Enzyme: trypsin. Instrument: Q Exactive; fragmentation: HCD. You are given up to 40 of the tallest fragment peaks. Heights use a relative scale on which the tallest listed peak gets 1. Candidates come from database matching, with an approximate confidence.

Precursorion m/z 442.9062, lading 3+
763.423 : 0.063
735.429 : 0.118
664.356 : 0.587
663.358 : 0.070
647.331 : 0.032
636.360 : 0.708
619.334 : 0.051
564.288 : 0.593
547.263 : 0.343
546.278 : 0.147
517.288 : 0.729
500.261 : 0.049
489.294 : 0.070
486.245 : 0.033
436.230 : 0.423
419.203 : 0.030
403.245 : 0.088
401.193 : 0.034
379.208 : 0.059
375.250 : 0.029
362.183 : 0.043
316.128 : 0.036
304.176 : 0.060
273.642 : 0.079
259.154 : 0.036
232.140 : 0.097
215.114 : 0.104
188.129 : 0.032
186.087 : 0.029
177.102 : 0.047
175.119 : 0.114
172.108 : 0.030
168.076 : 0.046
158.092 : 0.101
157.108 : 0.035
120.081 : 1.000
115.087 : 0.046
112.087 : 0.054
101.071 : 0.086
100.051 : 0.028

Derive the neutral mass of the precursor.
Subtract 1.00728 from the m/z and multiply the result by 3: 1325.697 Da.

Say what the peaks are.
y1 175.119
y2 232.140
y3 379.208
y4 436.230
y5 564.288
y6 663.358
b2 304.176
b3 403.245
b4 517.288
b5 664.356
b6 763.423
y1-18 157.108
y1-17 158.092
y2-17 215.114
y3-17 362.183
y4-17 419.203
y5-17 547.263
b4-17 500.261
b5-17 647.331
a3 375.250
a4 489.294
a5 636.360
a6 735.429
internal-QG 186.087
imm Q 101.071
imm R-17 112.087
imm F 120.081

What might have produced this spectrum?
1. RFVNFVQGFGR | near certain, 99%

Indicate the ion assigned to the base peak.
The peak at m/z 120.081 is assigned to imm F, which represents the immonium ion of phenylalanine.

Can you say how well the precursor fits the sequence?
Theoretical m/z 442.9070; mass error -1.9 ppm.

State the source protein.
RH08962p (RpS30, Q7JYY0), residues 128 to 138.